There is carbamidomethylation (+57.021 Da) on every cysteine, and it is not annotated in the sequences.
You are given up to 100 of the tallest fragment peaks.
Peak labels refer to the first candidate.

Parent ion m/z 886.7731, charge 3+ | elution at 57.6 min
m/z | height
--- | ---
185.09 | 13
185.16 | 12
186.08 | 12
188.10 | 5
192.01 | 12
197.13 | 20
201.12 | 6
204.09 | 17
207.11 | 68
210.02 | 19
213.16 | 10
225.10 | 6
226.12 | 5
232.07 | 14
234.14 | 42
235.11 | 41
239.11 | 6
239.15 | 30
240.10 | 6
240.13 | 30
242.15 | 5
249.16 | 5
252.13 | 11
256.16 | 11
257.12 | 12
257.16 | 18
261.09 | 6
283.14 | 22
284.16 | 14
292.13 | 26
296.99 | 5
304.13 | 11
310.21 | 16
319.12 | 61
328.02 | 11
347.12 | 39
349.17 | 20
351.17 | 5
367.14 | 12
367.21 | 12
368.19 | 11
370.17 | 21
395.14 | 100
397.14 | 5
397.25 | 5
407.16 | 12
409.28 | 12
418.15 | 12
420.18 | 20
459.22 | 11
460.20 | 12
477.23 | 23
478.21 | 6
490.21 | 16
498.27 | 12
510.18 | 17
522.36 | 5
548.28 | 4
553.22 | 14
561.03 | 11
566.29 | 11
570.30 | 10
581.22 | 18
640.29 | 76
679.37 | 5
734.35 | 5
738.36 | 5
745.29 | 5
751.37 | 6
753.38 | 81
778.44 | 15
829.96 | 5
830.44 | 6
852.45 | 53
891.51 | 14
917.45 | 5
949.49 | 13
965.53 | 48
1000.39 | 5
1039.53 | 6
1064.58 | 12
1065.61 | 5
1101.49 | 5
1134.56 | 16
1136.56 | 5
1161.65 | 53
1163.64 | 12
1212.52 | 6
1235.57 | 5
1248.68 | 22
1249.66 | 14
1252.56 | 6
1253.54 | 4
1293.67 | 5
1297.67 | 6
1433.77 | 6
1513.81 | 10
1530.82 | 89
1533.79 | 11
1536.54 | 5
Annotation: 234.14 y2; 349.17 y3; 477.23 y4; 640.29 y5; 753.38 y6; 852.45 y7; 965.53 y8; 1161.65 y10; 1248.68 y11; 1433.77 y13; 1530.82 y14; 829.96 y15(2+); 235.11 b2; 395.14 b3; 581.22 b4; 1000.39 b7; 459.22 y4-18; 460.20 y4-17; 1513.81 y14-17; 207.11 a2; 367.14 a3; 553.22 a4; 185.09 internal-SP; 185.16 internal-VL-28; 197.13 internal-PV; 213.16 internal-VL; 232.07 internal-AC; 257.12 internal-QQ; 257.16 internal-QK; 283.14 internal-PGQ; 284.16 internal-SPV; 292.13 internal-YQ; 310.21 internal-PVL; 319.12 internal-CW-28; 347.12 internal-CW; 370.17 internal-PGQS; 397.25 internal-SPVL; 407.16 internal-YQD; 409.28 internal-PVLV; 418.15 internal-ACW; 420.18 internal-YQQ; 510.18 internal-CWY; 522.36 internal-PVLVI; 548.28 internal-YQQK
Peptide matches:
1) YACWYQQKPGQSPVLVIYQDSK, 0.99
Chemical formula: C122H180N30O35S | Calculated mass: 2657.2948 Da | Intensity explained: 70% | Backbone bonds with an ion: 15 of 21 | Source protein: Immunoglobulin lambda variable 3-1 (IGLV3-1, P01715) | Residues: 50-71 | Organism: Homo sapiens | Observed mass: 2657.297 Da | Order not fixed by the main ion series: Y1-A2, Y5-Q7, G10-Q11, P13-V14, S21-K22

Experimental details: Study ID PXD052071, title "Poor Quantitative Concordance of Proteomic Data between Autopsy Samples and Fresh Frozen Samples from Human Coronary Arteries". The sample was sourced from Homo sapiens. Recorded for this sample: material: left anterior descending coronary artery, distal segment. Enzymatic digestion was performed using trypsin. Fragmentation by HCD; spectra measured on Q Exactive HF.